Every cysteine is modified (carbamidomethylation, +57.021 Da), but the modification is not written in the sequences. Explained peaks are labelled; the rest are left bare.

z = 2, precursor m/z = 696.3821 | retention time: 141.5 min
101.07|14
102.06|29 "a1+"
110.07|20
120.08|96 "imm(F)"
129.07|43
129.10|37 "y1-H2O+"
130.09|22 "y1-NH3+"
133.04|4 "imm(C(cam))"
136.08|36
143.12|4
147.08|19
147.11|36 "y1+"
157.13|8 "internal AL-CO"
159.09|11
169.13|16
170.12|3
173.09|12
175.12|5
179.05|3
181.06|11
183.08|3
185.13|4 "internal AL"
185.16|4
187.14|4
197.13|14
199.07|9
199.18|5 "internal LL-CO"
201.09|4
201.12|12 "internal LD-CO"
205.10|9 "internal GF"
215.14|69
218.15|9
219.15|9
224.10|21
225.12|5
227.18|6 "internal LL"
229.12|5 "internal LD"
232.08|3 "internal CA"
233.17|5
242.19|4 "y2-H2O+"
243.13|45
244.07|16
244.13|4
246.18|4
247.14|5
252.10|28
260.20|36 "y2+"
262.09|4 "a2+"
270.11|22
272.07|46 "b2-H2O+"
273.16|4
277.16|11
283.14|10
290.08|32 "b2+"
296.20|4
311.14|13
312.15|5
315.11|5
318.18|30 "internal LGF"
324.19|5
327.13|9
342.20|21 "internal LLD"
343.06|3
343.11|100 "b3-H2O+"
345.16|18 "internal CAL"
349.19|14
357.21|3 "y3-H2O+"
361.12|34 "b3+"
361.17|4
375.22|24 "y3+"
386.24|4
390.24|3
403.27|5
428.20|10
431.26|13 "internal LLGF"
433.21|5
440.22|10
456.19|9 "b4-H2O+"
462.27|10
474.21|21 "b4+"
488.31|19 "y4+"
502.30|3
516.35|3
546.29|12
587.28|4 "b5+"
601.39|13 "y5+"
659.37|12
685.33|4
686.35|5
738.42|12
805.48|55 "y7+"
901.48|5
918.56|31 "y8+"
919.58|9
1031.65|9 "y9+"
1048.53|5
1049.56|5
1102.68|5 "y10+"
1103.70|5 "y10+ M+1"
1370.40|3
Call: ECALLGFLLDLK, probability 0.99
Modifications: only the fixed ones; Error: -2.4 ppm; Backbone bonds with an ion: 9 of 11; Organism: Mus musculus; Neutral mass: 1390.750 Da; Peptide ends: one end was not made by the enzyme; Order not fixed by the main ion series: E1-C2, G6-F7

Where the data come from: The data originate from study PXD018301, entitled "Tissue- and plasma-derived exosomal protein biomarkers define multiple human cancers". Species listed for the study: Homo sapiens and Mus musculus. The sample: strain: Pan02 (pancreatic cancer cell line); material: exosomes from cell culture supernatant; extract: sequential ultracentrifugation, tryptic digest. The peptides result from digestion with trypsin. Peptides were fragmented with HCD.